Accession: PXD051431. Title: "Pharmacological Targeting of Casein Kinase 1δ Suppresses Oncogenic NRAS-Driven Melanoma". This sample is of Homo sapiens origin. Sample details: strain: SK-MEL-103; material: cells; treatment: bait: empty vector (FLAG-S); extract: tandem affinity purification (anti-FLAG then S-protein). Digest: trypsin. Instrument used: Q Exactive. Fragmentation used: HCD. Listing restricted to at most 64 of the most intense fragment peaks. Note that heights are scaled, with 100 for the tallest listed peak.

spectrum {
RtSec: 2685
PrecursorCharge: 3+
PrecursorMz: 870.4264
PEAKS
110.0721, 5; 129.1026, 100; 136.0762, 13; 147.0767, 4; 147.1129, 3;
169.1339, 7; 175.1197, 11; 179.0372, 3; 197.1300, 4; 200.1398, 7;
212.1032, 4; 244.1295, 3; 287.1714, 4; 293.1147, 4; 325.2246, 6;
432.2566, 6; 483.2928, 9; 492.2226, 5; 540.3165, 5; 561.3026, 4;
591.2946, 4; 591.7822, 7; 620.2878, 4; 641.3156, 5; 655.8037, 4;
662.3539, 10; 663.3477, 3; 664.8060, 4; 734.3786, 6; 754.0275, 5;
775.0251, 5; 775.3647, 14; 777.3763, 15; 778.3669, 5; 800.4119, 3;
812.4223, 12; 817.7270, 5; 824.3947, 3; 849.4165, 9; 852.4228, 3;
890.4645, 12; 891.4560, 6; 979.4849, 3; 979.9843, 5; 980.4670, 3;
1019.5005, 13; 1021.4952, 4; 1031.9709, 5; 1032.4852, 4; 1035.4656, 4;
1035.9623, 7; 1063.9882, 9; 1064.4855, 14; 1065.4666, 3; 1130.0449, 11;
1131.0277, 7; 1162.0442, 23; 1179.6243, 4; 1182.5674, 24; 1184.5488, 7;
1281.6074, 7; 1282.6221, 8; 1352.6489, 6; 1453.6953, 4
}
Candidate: SAKPVGPEDM(ox)GATAVYELDTEKER (99%)
Molecular formula: C110H177N29O42S
Monoisotopic mass: 2608.2327 Da
Precursor mass error: +9.5 ppm
Intensity explained: 49%
Backbone bonds with an ion: 15 of 23
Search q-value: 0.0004
Measured neutral mass: 2608.257 Da
Order not fixed by the main ion series: S1-A2, P4-V5, P7-A12, K22-E23
Fragment assignments: y9+ 1182.5674, y21++ 1162.0442, y6+ 777.3763, y19++ M+1 1064.4855, y8+ 1019.5005, imm(Y) 136.0762, y7+ 890.4645, y21-CH4SO++ 1130.0449, y1+ 175.1197, y5+ 662.3539, b5+ 483.2928, y19++ 1063.9882, y18++ M+1 1035.9623, y10+ 1281.6074, y9++ 591.7822, y11+ 1352.6489, y3+ 432.2566, int. KPV 325.2246, y10++ 641.3156, y21+++ 775.0251, b6+ 540.3165, y22+++ 817.7270, b14++ 664.8060, y18++ 1035.4656, b14-H2O++ 655.8037, y4+ 561.3026, y12+ 1453.6953, b3+ 287.1714, b13-H2O++ 620.2878, b11-CH4SO+ 1021.4952, int. ATA 244.1295